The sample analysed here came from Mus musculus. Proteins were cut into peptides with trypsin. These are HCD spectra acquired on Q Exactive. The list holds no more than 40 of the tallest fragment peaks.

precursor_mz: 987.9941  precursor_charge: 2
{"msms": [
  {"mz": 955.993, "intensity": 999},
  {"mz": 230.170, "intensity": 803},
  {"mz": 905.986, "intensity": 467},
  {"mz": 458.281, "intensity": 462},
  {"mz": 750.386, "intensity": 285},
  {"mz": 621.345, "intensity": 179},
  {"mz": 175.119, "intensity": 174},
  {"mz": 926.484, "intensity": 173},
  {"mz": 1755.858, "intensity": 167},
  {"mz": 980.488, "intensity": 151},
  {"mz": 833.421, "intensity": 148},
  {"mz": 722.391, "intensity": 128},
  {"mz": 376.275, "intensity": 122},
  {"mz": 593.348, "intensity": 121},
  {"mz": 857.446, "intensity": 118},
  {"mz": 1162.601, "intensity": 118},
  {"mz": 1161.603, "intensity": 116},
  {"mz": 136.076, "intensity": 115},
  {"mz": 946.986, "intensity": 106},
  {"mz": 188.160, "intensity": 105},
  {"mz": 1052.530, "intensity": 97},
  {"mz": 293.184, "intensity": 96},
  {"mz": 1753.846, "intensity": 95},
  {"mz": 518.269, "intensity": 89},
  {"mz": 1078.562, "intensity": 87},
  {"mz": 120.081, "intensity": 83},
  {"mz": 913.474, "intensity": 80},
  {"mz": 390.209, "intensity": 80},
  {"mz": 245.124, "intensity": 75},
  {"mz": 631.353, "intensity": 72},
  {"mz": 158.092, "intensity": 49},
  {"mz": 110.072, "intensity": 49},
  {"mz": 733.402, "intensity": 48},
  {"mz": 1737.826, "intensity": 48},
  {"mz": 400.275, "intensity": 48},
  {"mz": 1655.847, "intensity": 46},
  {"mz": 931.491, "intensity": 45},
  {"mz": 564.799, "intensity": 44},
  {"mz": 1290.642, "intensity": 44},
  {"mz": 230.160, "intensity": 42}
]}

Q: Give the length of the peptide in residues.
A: It contains 13 residues.

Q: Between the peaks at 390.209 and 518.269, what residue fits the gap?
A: Spacing 128.060 -> glutamine (Q), residue mass 128.059.

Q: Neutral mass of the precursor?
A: With 1.00728 as the proton mass, (m/z − 1.00728) × 2 = 1973.974 Da.

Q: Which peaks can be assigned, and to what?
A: y1 = 175.119; y3 = 390.209; y4 = 518.269; y5 = 631.353; y8 = 931.491; y9 = 1078.562; b1 = 458.281; b2 = 621.345; b3 = 750.386; y1-NH3 = 158.092; y2-NH3 = 245.124; y10-CH4SO = 1161.603; y11-CH4SO = 1290.642; b4-CH4SO = 833.421; b5-CH4SO = 980.488; a2 = 593.348; a3 = 722.391; precursor-CH4SO^2+ = 955.993; imm(F) = 120.081; imm(Y) = 136.076; cleaved tag = 230.170; y10-CH4SO isotope = 1162.601

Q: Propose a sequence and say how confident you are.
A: [TMT6plex]-K[Succinyl]YEM[Oxidation]FAQTLQQSR
How sure: highly likely, 90%
Competing matches: -

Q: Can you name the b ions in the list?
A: b1, b2 and b3.

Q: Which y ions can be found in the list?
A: y1, y3, y4, y5, y8 and y9.